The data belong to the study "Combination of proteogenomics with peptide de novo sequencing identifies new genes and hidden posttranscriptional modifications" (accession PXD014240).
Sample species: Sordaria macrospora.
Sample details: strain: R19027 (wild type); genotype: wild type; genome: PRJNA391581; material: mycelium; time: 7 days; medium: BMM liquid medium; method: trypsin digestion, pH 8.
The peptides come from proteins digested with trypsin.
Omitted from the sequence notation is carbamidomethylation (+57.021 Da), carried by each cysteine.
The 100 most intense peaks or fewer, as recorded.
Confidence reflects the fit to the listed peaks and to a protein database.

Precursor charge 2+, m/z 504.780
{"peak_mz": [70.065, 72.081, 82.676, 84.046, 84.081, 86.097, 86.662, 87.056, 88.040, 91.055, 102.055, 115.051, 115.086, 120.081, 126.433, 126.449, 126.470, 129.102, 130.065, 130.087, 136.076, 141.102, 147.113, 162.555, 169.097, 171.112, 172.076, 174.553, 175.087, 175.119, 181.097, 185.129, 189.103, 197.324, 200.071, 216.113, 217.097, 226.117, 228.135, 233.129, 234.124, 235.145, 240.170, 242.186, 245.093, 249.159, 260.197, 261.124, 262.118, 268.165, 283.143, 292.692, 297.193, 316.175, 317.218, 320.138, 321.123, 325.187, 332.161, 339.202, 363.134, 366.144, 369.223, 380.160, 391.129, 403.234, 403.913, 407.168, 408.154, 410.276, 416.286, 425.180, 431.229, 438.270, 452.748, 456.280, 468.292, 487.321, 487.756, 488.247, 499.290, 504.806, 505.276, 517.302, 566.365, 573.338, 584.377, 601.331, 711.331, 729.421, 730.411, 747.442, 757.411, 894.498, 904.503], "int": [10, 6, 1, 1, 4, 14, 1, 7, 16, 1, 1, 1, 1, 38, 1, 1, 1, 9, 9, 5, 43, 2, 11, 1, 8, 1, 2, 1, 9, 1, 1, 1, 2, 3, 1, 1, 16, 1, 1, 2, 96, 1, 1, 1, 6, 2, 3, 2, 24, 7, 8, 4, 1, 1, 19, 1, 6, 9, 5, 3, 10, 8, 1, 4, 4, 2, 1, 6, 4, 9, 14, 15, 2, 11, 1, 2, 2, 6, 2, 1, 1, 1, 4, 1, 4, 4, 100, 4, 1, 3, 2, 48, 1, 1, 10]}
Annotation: 147.11 (y(1) +K), 260.20 (y(2) +L), 317.22 (y(3) +G), 416.29 (y(4) +V), 487.32 (y(5) +A), 584.38 (y(6) +P), 292.69 (y(6)++), 747.44 (y(7) +Y), 262.12 (b(2) +NF), 425.18 (b(3) +Y), 129.10 (y(1)-H2O), 130.09 (y(1)-NH3), 242.19 (y(2)-H2O), 730.41 (y(7)-NH3), 245.09 (b(2)-NH3), 407.17 (b(3)-H2O), 408.15 (b(3)-NH3), 87.06 (a(1)), 234.12 (a(2)), 141.10 (PA-CO internal), 169.10 (PA internal), 171.11 (AV internal), 228.14 (AVG internal), 233.13 (YP-CO internal), 261.12 (YP internal), 268.17 (PAV internal), 325.19 (PAVG internal), 332.16 (YPA internal), 431.23 (YPAV internal), 438.27 (PAVGL internal), 70.07 (imm P), 72.08 (imm V), 84.08 (imm K-NH3), 86.10 (imm L/I), 120.08 (imm F), 136.08 (imm Y)
Peptide: NFYPAVGLK (confidence 0.99)
Modifications: none | Chemical formula: C49H73N11O12 | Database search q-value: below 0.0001 | Source protein: Protein SSH4 (SMACR_08383, A0A8S8ZRV3) | Species: Sordaria macrospora | Neutral mass: 1007.545 Da | Stretches of unproven order: N1-F2